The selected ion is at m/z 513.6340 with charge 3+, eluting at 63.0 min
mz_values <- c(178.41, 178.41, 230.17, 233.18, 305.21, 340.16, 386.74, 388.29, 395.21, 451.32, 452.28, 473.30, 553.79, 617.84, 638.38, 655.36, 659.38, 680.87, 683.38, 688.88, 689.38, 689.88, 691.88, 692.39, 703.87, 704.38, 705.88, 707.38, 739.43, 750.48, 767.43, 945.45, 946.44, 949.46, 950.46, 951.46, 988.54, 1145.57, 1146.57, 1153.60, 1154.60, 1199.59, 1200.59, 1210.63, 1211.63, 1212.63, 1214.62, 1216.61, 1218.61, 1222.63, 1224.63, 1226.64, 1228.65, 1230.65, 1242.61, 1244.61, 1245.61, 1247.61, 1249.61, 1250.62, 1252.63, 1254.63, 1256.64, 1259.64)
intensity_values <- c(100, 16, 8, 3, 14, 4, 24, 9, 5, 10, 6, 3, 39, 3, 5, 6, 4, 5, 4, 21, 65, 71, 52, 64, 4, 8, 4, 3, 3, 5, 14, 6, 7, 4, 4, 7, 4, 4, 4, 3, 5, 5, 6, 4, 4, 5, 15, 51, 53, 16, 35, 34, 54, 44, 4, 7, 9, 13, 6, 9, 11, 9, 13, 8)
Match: no confident match

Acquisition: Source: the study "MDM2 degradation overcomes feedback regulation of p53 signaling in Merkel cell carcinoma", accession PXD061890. The sample originates from Homo sapiens. Digestion of the proteins employed trypsin. Mass spectrometer Orbitrap Fusion Lumos, fragmentation HCD.